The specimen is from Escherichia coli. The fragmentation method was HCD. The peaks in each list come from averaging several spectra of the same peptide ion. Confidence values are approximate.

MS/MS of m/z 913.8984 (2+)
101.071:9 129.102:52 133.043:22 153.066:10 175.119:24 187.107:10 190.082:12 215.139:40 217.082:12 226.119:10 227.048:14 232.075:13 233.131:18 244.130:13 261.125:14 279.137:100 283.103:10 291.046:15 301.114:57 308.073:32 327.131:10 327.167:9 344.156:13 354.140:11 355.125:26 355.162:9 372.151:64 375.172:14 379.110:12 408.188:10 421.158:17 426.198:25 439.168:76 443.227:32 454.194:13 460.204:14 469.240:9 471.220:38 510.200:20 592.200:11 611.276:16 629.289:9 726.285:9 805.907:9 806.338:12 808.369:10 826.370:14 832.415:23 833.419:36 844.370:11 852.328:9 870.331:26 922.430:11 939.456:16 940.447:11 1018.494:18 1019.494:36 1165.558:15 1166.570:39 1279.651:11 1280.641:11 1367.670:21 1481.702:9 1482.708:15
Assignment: N(deam)GQAVGTNTIGSSEAC(cam)M(ox)L
Confidence in the match: almost certain, 99%
Monoisotopic mass: 1825.7822 Da
Cleavages seen: 10 of 17
Stretches of unproven order: N1-Q3, G6-T7, N8-T9, G11-S12, S13-E14, M17-L18
Peak labels:
101.071 Imm-Q
133.043 Imm-C(cam)
215.139 y2-64
217.082 internal SE
232.075 internal AC(cam)
261.125 y2-18
279.137 y2
283.103 b3-18
301.114 b3
308.073 internal C(cam)M(ox)
344.156 a4
354.140 b4-18
355.125 b4-17
372.151 b4
375.172 y3-64
379.110 internal AC(cam)M(ox)
421.158 y3-18
439.168 y3
443.227 a5
454.194 b5-17
471.220 b5
510.200 y4
611.276 b7-18
629.289 b7
726.285 y6
806.338 y8-64
826.370 b9-18
844.370 b9
852.328 y8-18
870.331 y8
939.456 b10-18
940.447 b10-17